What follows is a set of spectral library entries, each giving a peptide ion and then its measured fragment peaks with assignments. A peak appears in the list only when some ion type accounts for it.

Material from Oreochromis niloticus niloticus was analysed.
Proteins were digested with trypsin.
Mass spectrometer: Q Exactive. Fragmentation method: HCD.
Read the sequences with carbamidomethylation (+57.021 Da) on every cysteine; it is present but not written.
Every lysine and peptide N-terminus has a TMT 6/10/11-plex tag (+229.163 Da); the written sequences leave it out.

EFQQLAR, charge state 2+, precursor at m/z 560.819
> 101.071[18] = imm Q
> 102.055[4] = imm E
> 112.087[11] = imm R-17
> 120.081[16] = imm F
> 157.108[3] = y(1)-18
> 158.092[19] = y(1)-17
> 175.119[63] = y(1)
> 229.129[12] = y(2)-17
> 230.170[100] = whole tag
> 246.155[4] = y(2)
> 331.217[10] = a(1)
> 342.213[3] = y(3)-17
> 359.213[17] = b(1)
> 404.192[5] = int. FQQ
> 487.301[3] = y(4)
> 506.281[16] = b(2)
> 606.346[3] = a(3)
> 634.341[20] = b(3)
> 734.404[5] = a(4)
> 762.394[24] = b(4)
> 875.481[8] = b(5)
> 946.523[4] = b(6)
Estimated confidence: almost certain, 98%

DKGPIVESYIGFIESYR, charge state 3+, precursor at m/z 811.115
> 102.055[4] = imm E
> 120.081[40] = imm F
> 136.076[55] = imm Y
> 158.093[20] = y(1)-17
> 175.119[41] = y(1)
> 223.108[13] = int. SY-28
> 230.170[60] = whole tag
> 251.103[9] = int. SY
> 318.182[10] = int. IGF
> 321.158[9] = y(2)-17
> 338.182[8] = y(2)
> 345.197[21] = b(1)
> 351.732[10] = b(2)^2
> 380.243[29] = b(3)^2
> 408.189[10] = y(3)-17
> 425.215[41] = y(3)
> 428.769[26] = b(4)^2
> 485.312[100] = b(5)^2
> 534.846[68] = b(6)^2
> 554.258[14] = y(4)
> 599.367[97] = b(7)^2
> 633.877[26] = b(8)-18^2
> 642.883[84] = b(8)^2
> 667.343[8] = y(5)
> 702.459[4] = b(2)
> 715.410[30] = b(9)-18^2
> 724.416[34] = b(9)^2
> 780.959[23] = b(10)^2
> 805.112[5] = p-18^3
> 805.450[9] = p-18^3 13C
> 809.467[39] = b(11)^2
> 814.412[4] = y(6)
> 871.432[91] = y(7)
> 883.001[12] = b(12)^2
> 984.518[32] = y(8)
> 1044.077[14] = y(16)^2
> 1147.574[15] = y(9)
> 1197.720[8] = b(7)
> 1234.610[40] = y(10)
> 1363.657[25] = y(11)
> 1462.724[18] = y(12)
Estimated confidence: almost certain, 99%

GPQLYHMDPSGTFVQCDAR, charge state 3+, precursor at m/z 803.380
> 101.071[2] = imm Q
> 110.071[100] = imm H
> 120.081[4] = imm F
> 136.076[29] = imm Y
> 157.097[2] = int. PS-28
> 158.092[3] = y(1)-17
> 175.119[9] = y(1)
> 185.092[2] = int. PS
> 226.118[2] = int. PQ
> 229.129[2] = y(2)-17
> 230.170[23] = whole tag
> 246.156[31] = y(2)
> 269.106[5] = int. HM
> 273.134[3] = int. YH-28
> 287.191[4] = b(1)
> 301.129[4] = int. YH
> 384.133[8] = int. HMD
> 463.258[10] = b(6)^2
> 484.307[6] = a(3)
> 512.303[24] = b(3)
> 521.215[2] = y(4)
> 547.194[2] = int. YHMD
> 586.292[17] = b(8)^2
> 597.392[14] = a(4)
> 625.387[35] = b(4)
> 649.273[4] = y(5)
> 748.341[4] = y(6)
> 760.455[9] = a(5)
> 788.450[36] = b(5)
> 895.408[3] = y(7)
> 925.507[3] = b(6)
> 996.449[2] = y(8)
> 1053.476[5] = y(9)
> 1140.507[4] = y(10)
> 1171.574[4] = b(8)
> 1219.555[2] = y(11)-18
> 1237.562[30] = y(11)
> 1352.585[5] = y(12)
> 1483.629[3] = y(13)
Estimated confidence: almost certain, 99%